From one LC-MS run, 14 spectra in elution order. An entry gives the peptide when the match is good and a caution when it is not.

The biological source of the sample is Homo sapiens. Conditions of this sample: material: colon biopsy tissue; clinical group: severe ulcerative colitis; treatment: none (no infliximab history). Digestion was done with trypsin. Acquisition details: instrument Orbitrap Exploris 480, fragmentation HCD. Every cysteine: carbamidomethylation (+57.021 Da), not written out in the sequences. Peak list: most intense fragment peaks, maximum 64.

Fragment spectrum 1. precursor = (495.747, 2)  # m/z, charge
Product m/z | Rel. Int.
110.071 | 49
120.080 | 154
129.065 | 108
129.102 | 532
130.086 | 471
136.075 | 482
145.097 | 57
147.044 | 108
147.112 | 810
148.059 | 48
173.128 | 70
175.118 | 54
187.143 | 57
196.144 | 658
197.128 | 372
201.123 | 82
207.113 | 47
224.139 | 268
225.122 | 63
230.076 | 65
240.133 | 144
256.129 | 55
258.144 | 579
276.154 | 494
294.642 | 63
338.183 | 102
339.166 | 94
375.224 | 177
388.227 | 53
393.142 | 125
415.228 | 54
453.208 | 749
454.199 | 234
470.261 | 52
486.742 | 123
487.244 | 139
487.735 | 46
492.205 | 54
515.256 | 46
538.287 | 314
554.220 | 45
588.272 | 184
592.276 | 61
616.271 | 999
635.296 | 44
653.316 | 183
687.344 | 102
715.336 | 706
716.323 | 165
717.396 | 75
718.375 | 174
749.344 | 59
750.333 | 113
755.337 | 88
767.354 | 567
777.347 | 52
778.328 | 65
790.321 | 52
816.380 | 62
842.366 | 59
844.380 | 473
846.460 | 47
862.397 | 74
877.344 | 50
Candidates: none found

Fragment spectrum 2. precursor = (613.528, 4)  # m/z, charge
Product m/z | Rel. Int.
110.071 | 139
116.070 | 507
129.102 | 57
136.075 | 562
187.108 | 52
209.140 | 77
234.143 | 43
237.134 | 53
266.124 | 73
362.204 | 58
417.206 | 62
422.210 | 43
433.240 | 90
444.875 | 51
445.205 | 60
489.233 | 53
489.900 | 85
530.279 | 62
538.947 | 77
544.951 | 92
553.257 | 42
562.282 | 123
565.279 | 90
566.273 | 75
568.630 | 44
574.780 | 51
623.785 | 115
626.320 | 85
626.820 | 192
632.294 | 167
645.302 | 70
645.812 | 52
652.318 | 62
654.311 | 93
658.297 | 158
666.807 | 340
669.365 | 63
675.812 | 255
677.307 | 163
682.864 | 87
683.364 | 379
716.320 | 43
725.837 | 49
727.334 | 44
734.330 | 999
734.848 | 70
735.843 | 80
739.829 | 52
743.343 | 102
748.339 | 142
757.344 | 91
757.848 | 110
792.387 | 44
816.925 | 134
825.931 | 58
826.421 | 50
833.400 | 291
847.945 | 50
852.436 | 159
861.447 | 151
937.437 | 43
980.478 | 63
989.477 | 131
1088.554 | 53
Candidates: not identified

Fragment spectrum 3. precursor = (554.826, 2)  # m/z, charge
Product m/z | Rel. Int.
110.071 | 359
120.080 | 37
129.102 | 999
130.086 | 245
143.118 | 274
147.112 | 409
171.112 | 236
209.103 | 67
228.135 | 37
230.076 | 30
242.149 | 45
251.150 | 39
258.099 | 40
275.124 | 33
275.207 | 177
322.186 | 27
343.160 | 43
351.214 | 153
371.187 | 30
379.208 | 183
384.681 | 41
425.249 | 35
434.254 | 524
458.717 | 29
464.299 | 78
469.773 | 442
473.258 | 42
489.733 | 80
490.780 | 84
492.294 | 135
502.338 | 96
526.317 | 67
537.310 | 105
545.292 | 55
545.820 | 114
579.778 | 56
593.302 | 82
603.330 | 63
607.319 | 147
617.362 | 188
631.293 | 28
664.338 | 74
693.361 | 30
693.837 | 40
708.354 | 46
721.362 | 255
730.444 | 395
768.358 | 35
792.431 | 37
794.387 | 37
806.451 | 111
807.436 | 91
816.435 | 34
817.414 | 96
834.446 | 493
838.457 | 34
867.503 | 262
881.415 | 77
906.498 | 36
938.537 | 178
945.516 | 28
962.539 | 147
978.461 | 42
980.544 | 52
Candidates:
- KLMAYGGLKK, probability 15%
- KLMAYGGKLK, probability 10%
Annotation (best match): 129.102 (y1-H2O), 130.086 (y1-NH3), 147.112 (y1), 275.207 (y2), 473.258 (b9-NH3++), 490.780 (y9++), 502.338 (y5), 545.820 (p-H2O++), 607.319 (b5), 664.338 (b6), 721.362 (b7), 806.451 (a8), 816.435 (b8-H2O), 817.414 (b8-NH3), 834.446 (b8), 945.516 (b9-NH3), 962.539 (b9), 980.544 (y9)

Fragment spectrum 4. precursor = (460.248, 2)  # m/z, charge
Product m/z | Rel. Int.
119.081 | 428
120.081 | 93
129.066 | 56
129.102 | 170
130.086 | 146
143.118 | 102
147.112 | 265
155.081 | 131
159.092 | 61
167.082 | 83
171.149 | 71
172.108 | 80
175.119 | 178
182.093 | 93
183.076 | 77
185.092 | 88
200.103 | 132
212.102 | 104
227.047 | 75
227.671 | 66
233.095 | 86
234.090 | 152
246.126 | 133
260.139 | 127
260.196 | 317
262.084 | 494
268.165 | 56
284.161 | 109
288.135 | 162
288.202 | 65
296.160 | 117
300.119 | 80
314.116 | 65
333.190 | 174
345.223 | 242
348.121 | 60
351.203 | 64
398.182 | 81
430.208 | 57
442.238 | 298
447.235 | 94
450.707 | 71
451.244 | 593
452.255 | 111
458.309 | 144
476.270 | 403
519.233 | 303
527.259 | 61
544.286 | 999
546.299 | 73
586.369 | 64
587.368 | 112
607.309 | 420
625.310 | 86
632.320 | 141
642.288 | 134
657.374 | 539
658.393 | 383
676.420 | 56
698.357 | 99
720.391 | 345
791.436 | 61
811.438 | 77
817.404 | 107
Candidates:
- QALMSELK, probability 95%
Elemental formula: C39H70N10O13S
Calculated mass: 918.4845 Da
Matched intensity: 31%
Annotation: 129.102 (y1-H2O), 130.086 (y1-NH3), 147.112 (y1), 172.108 (a2), 182.093 (b2-H2O), 183.076 (b2-NH3), 200.103 (b2), 260.196 (y2), 296.160 (b3-NH3), 348.121 (MSE internal), 451.244 (p-H2O++), 476.270 (y4), 607.309 (y5), 642.288 (b6-H2O), 720.391 (y6), 791.436 (y7)

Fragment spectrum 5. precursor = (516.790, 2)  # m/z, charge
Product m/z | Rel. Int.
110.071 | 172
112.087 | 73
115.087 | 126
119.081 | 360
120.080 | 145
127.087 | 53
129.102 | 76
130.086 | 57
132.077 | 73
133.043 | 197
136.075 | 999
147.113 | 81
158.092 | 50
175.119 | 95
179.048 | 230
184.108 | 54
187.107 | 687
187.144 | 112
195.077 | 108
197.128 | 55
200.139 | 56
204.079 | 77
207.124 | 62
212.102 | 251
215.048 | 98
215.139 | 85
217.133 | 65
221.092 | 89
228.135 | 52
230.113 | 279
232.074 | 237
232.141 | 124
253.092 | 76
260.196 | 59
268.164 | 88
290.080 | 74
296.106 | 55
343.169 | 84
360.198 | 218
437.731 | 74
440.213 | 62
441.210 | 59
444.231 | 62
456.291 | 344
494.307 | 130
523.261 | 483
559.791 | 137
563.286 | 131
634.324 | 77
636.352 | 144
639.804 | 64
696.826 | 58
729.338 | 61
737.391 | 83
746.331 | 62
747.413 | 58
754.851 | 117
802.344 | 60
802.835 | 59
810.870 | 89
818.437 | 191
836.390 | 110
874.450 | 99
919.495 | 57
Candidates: unassigned

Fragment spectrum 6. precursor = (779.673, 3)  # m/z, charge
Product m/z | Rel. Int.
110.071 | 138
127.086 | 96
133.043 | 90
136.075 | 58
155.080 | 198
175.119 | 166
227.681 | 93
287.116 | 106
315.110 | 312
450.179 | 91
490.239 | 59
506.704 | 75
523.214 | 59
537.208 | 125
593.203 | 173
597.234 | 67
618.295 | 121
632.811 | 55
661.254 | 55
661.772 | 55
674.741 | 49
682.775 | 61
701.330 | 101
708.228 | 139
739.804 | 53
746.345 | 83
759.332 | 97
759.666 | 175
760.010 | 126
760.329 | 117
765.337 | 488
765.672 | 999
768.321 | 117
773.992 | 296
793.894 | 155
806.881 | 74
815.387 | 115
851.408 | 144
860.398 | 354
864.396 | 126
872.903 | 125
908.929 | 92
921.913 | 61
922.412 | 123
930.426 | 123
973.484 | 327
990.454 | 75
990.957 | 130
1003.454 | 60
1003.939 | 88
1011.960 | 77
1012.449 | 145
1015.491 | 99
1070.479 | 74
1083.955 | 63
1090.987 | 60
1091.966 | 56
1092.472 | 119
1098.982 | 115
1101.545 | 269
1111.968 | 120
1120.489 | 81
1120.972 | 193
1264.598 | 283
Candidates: none found

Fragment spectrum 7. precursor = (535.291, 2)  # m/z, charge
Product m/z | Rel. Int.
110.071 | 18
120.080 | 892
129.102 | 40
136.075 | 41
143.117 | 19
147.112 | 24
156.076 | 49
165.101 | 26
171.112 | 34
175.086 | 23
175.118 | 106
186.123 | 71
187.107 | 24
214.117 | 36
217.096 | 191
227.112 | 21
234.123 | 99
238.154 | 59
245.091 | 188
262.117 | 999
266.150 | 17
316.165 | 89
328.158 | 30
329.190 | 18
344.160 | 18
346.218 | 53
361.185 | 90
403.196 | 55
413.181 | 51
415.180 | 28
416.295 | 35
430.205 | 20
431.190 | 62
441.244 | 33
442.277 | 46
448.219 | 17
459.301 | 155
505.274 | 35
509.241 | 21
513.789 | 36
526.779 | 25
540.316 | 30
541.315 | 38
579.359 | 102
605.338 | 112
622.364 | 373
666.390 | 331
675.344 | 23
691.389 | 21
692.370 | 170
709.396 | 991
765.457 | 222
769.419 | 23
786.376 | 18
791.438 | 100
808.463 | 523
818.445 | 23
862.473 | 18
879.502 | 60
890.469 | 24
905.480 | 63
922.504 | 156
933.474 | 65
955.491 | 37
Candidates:
- NVFSYGRVK, probability 80%
Annotation: 120.080 (Imm-F), 129.102 (y1-H2O), 136.075 (Imm-Y), 147.112 (y1), 186.123 (a2), 214.117 (b2), 344.160 (b3-NH3), 361.185 (b3), 430.205 (b4-H2O), 431.190 (b4-NH3), 442.277 (y4-NH3), 448.219 (b4), 459.301 (y4), 526.779 (p-NH3++), 605.338 (y5-NH3), 622.364 (y5), 691.389 (y6-H2O), 692.370 (y6-NH3), 709.396 (y6)

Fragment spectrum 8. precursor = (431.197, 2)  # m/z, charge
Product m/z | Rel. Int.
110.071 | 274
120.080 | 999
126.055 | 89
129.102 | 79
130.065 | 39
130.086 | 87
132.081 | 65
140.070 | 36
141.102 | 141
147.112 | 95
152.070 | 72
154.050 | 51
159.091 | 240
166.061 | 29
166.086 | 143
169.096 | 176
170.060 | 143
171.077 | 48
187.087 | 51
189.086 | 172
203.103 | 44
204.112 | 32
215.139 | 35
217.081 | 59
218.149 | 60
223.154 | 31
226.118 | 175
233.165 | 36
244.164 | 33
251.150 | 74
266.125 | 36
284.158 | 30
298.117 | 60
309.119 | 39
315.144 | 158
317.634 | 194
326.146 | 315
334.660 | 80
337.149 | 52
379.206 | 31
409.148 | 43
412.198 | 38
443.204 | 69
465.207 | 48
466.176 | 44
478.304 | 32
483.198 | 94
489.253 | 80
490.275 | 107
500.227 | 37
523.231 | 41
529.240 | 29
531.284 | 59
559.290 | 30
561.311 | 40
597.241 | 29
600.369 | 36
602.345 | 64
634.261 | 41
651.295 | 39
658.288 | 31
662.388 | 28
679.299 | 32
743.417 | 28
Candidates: unknown

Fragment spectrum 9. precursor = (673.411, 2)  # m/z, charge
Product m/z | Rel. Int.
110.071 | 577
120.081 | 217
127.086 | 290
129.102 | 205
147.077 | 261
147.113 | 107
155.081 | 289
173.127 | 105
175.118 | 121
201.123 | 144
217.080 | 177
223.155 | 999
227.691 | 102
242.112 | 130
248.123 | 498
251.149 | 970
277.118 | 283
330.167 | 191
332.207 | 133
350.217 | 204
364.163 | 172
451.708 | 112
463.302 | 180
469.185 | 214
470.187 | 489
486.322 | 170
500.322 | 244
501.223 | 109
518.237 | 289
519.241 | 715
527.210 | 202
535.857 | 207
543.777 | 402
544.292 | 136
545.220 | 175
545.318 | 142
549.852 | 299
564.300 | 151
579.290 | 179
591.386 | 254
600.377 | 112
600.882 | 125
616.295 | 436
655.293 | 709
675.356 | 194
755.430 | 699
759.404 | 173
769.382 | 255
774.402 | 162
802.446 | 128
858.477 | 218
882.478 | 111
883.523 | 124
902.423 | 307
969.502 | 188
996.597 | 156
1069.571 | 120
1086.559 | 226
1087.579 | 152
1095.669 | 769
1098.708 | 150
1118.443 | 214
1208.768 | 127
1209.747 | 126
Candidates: unassigned

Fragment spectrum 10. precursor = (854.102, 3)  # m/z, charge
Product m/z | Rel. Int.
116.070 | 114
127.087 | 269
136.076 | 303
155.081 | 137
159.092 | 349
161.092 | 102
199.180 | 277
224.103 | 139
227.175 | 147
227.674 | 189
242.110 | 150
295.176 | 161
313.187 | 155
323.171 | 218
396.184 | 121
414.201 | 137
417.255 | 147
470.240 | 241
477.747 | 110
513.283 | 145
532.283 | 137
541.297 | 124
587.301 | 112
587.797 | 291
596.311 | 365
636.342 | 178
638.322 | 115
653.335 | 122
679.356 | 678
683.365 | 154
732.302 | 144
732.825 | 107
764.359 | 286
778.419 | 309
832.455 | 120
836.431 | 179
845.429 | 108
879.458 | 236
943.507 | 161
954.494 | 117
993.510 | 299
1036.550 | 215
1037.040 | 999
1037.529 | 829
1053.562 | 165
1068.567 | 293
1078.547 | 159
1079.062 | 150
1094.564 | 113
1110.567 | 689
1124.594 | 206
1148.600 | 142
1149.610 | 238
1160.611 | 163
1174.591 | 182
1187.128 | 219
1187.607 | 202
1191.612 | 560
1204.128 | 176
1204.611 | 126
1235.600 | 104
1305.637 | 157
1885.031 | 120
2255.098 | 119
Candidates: unassigned

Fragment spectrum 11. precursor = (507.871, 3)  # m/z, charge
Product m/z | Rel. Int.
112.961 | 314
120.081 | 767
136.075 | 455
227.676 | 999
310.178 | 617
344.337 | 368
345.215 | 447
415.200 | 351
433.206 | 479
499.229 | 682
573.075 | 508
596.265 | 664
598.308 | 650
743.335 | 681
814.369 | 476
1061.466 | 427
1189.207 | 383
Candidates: not identified

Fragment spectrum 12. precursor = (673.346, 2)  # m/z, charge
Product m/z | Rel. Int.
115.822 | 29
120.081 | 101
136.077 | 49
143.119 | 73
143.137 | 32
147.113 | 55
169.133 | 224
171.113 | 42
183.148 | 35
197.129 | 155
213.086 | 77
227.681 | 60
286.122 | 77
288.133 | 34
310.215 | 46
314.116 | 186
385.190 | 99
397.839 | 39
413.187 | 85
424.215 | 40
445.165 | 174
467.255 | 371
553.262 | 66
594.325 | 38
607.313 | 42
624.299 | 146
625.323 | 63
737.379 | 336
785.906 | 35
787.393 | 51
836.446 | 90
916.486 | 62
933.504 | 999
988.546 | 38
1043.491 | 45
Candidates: no peptide assigned

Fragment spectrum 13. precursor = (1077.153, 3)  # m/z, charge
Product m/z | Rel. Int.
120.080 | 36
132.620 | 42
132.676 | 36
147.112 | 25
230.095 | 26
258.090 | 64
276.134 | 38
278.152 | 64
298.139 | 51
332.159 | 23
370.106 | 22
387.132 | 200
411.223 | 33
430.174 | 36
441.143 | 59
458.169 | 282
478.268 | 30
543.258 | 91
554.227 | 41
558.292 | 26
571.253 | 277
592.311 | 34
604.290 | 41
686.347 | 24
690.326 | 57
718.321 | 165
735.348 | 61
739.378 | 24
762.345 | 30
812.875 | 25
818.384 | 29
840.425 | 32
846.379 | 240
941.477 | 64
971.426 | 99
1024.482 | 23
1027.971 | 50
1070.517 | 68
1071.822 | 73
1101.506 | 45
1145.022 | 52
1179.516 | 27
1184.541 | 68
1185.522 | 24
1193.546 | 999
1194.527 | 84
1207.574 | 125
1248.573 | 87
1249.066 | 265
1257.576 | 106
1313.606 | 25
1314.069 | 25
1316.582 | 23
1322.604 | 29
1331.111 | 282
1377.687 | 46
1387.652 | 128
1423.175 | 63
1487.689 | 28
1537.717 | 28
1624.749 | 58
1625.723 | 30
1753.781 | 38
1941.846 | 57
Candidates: unassigned

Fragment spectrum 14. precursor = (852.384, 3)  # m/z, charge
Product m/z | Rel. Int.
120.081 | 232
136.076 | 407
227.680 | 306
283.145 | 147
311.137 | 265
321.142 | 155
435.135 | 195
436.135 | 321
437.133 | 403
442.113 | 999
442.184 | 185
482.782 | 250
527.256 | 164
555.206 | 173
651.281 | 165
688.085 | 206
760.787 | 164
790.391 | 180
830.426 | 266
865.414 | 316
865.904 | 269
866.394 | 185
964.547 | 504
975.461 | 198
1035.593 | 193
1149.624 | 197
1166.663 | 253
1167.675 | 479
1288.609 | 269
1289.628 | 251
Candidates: unassigned